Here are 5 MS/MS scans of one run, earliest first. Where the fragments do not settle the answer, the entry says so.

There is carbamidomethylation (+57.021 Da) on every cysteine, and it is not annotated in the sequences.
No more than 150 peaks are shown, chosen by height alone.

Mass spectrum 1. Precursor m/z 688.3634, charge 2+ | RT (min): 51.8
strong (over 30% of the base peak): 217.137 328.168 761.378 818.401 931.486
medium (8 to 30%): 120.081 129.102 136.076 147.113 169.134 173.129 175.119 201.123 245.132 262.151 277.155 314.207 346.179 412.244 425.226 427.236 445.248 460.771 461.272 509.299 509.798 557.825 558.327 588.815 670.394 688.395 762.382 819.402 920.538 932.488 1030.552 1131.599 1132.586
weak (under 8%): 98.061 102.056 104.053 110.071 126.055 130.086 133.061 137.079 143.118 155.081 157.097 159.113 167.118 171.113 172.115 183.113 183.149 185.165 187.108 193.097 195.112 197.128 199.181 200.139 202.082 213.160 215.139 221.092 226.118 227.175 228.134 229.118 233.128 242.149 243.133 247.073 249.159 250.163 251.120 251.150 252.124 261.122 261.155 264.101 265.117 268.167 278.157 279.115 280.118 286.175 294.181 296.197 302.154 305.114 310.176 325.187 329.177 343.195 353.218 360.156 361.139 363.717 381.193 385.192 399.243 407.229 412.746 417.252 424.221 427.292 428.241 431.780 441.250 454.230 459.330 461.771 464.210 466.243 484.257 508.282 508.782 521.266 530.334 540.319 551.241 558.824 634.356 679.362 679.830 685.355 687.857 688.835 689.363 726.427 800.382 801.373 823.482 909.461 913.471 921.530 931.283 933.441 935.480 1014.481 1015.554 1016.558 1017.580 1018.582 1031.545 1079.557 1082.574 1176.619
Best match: unidentified

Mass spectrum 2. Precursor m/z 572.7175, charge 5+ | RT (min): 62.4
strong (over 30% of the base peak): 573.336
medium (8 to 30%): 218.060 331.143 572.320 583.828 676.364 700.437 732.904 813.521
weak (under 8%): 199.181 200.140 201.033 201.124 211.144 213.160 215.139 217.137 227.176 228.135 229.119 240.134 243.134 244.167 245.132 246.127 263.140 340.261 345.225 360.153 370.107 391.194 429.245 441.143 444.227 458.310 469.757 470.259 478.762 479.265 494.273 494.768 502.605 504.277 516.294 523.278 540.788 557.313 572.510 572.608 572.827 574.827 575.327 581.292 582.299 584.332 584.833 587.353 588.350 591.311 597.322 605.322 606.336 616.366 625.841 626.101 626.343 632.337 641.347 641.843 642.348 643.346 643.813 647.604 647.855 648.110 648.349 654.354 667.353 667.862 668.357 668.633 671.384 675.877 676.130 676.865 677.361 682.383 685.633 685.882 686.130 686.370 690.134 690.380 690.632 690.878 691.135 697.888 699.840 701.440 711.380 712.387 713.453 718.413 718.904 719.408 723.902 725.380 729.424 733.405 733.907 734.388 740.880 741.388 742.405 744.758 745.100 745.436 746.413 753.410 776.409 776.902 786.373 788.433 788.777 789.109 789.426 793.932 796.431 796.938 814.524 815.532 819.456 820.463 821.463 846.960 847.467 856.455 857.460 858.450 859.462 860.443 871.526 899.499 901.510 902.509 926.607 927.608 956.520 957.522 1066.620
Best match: TGISHMSLRPTLGLIDPLHTLTLSER with an M+1 precursor 99%
Modifications: none; Theoretical neutral mass: 2857.5484 Da
Ions assigned: 244.167 a3 | 391.194 y3 | 469.757 y8-H2O++ | 470.259 y8-H2O++ isotope | 478.762 y8++ | 479.265 y8++ isotope | 504.277 y4 | 540.788 b10++ | 574.827 y10-H2O++ | 575.327 y10-H2O++ isotope | 583.828 y10++ | 584.332 y10++ isotope | 584.833 y10++ 2nd isotope | 591.311 b11++ | 597.322 b17+++ | 605.322 y5 | 632.337 y11-H2O++ | 641.347 y11++ | 641.843 y11++ isotope | 642.348 y11++ 2nd isotope | 647.855 b12++ | 667.353 b13-H2O++ | 676.364 b13++ | 676.865 b13++ isotope | 677.361 b13++ 2nd isotope | 697.888 y12++ | 718.413 y6 | 723.902 b14-H2O++ | 732.904 b14++ | 733.405 b14++ isotope | 733.907 b14++ 2nd isotope | 744.758 y20+++ | 788.433 y21+++ | 819.456 y7 | 820.463 y7 isotope | 821.463 y7 2nd isotope | 846.960 b16++ | 847.467 b16++ isotope | 956.520 y8 | 957.522 y8 isotope

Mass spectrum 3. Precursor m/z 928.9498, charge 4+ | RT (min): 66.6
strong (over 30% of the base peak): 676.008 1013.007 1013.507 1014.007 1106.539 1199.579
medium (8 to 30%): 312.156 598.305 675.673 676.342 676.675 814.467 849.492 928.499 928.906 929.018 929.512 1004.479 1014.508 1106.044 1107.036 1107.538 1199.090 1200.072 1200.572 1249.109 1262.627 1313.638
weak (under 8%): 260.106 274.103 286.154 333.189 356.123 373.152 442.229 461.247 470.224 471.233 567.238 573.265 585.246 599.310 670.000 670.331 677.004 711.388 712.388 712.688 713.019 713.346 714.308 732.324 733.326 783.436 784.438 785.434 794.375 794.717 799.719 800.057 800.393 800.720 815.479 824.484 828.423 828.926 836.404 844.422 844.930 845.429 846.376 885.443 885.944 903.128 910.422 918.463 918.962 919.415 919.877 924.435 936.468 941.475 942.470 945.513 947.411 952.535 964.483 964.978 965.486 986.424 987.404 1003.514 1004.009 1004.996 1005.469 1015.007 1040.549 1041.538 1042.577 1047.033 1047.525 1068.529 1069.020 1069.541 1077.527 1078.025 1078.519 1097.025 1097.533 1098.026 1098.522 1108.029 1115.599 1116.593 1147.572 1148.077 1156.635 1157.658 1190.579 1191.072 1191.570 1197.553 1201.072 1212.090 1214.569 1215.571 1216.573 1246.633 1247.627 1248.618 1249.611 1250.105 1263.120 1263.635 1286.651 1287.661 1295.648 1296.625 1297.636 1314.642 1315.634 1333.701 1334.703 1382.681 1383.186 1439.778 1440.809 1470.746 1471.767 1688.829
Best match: SGEPVDFNTGPIVWGEPGTNGQHAFYQLIHQGTR with an M+3 precursor 98%
Modifications: none; Theoretical neutral mass: 3708.7710 Da
Ions assigned: 274.103 b3 | 312.156 PVD internal | 333.189 y3 | 373.152 WGE internal | 442.229 a5 | 461.247 y4 | 470.224 b5 | 567.238 b6-H2O | 573.265 PVDFN internal | 585.246 b6 | 598.305 y5 | 599.310 y5 isotope | 675.673 y18+++ | 676.008 y18+++ isotope | 676.342 y18+++ 2nd isotope | 676.675 y18+++ 3rd isotope | 711.388 y6 | 712.388 y6 isotope | 714.308 b7-H2O | 732.324 b7 | 733.326 b7 isotope | 799.719 y21+++ | 800.057 y21+++ isotope | 800.393 y21+++ 2nd isotope | 800.720 y21+++ 3rd isotope | 824.484 y7 | 828.423 y14++ | 828.926 y14++ isotope | 846.376 b8 | 885.443 y15++ | 885.944 y15++ isotope | 919.415 a9 | 947.411 b9 | 952.535 y8 | 964.483 y17++ | 964.978 y17++ isotope | 965.486 y17++ 2nd isotope | 986.424 b10-H2O | 987.404 b10-NH3 | 1004.009 y18-H2O++ | 1004.479 y18-NH3++ | 1013.007 y18++ | 1013.507 y18++ isotope | 1014.007 y18++ 2nd isotope | 1014.508 y18++ 3rd isotope | 1068.529 y19-H2O++ | 1077.527 y19++ | 1078.025 y19++ isotope | 1078.519 y19++ 2nd isotope | 1097.025 y20-H2O++ | 1097.533 y20-NH3++ | 1098.026 y20-NH3++ isotope | 1098.522 y20-NH3++ 2nd isotope | 1106.044 y20++ | 1106.539 y20++ isotope | 1107.036 y20++ 2nd isotope | 1107.538 y20++ 3rd isotope | 1115.599 y9 | 1116.593 y9 isotope | 1190.579 y21-NH3++ | 1191.072 y21-NH3++ isotope | 1191.570 y21-NH3++ 2nd isotope | 1197.553 b12-NH3 | 1199.090 y21++ | 1214.569 b12 | 1215.571 b12 isotope | 1216.573 b12 2nd isotope | 1248.618 y22++ | 1249.109 y22++ isotope | 1249.611 y22++ 2nd isotope | 1250.105 y22++ 3rd isotope | 1296.625 b13-NH3 | 1297.636 b13-NH3 isotope | 1313.638 b13 | 1314.642 b13 isotope | 1315.634 b13 2nd isotope | 1333.701 y11 | 1334.703 y11 isotope | 1470.746 y12

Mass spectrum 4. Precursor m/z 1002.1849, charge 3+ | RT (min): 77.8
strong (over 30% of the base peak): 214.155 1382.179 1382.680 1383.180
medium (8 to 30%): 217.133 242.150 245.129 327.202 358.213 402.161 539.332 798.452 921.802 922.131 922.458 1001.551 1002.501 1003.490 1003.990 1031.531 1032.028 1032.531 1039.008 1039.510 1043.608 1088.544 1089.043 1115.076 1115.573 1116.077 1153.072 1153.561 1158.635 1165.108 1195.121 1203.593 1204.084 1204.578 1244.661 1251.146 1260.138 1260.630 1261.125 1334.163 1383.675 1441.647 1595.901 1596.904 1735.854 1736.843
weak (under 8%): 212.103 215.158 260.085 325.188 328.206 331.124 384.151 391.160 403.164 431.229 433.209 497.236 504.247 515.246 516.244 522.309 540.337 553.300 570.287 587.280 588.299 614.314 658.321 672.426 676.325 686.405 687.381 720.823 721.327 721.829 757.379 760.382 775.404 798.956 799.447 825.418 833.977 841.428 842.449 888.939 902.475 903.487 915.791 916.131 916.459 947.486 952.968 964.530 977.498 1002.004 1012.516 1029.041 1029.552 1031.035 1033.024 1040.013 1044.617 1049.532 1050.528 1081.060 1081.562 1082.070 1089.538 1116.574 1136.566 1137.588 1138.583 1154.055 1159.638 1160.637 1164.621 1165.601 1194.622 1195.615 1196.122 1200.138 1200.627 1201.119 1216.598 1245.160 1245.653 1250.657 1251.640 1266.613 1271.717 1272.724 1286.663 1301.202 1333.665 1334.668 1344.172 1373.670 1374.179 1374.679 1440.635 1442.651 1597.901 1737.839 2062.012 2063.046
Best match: FGLDATAVGDEGGFAPNILN[Deamidated]NKEGLELIK with an M+1 precursor 85% or none of these 15%
Modifications: deamidation on N20; Theoretical neutral mass: 3002.5237 Da
Ions assigned: 433.209 b4 | 504.247 b5 | 522.309 y9++ | 587.280 b6-H2O | 658.321 b7-H2O | 672.426 y6 | 676.325 b7 | 757.379 b8-H2O | 775.404 b8 | 798.452 y14++ | 798.956 y14++ isotope | 833.977 y15++ | 964.530 y18++ | 1029.041 y19++ | 1043.608 y9 | 1044.617 y9 isotope | 1115.076 y21++ | 1115.573 y21++ isotope | 1116.077 y21++ 2nd isotope | 1116.574 y21++ 3rd isotope | 1158.635 y10 | 1159.638 y10 isotope | 1160.637 y10 2nd isotope | 1164.621 y22++ | 1200.138 y23++ | 1250.657 y24++ | 1271.717 y11 | 1272.724 y11 isotope | 1595.901 y14 | 1596.904 y14 isotope | 1597.901 y14 2nd isotope

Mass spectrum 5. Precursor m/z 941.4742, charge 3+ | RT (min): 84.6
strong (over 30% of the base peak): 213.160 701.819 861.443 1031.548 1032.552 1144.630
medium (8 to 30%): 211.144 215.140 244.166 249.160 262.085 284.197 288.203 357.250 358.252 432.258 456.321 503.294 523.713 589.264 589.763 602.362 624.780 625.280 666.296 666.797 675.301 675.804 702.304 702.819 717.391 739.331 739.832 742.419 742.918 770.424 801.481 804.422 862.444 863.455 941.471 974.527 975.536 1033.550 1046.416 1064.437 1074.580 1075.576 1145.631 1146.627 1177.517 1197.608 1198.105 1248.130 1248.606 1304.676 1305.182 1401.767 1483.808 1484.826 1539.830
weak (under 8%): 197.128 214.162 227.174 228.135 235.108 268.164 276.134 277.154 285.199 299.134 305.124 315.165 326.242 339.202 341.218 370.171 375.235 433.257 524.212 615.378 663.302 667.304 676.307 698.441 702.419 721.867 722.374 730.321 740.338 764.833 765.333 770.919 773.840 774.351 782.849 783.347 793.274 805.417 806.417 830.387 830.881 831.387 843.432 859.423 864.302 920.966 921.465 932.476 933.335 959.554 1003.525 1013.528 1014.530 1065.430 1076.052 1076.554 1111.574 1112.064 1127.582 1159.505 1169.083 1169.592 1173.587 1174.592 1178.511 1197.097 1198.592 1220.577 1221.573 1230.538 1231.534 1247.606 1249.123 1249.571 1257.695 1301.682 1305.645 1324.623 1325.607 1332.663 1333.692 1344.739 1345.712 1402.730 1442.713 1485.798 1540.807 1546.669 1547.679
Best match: TCGGSSGGEASLLATAGSLIGIGSDVAGSLR with an M+1 precursor 99%
Modifications: only the fixed ones; Theoretical neutral mass: 2820.3924 Da
Ions assigned: 228.135 GIG internal | 262.085 b2 | 284.197 LIG internal | 285.199 LIG internal isotope | 288.203 y2 | 315.165 GIGS internal | 341.218 IGIG internal | 375.235 y3 | 432.258 y4 | 503.294 y5 | 602.362 y6 | 717.391 y7 | 793.274 b9 | 804.422 y8 | 843.432 y9-H2O | 861.443 y9 | 862.444 y9 isotope | 863.455 y9 2nd isotope | 933.335 b11-H2O | 974.527 y10 | 975.536 y10 isotope | 1013.528 y11-H2O | 1014.530 y11-NH3 | 1031.548 y11 | 1032.552 y11 isotope | 1033.550 y11 2nd isotope | 1046.416 b12-H2O | 1064.437 b12 | 1144.630 y12 | 1145.631 y12 isotope | 1146.627 y12 2nd isotope | 1159.505 b13-H2O | 1177.517 b13 | 1178.511 b13 isotope | 1230.538 b14-H2O | 1231.534 b14-H2O isotope | 1344.739 y14 | 1401.767 y15 | 1546.669 b18-H2O | 1547.679 b18-H2O isotope

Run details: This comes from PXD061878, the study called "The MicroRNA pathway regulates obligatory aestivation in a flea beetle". The sample analysed here came from Psylliodes chrysocephalus. Digest: trypsin. Fragmentation: HCD; instrument: Q Exactive.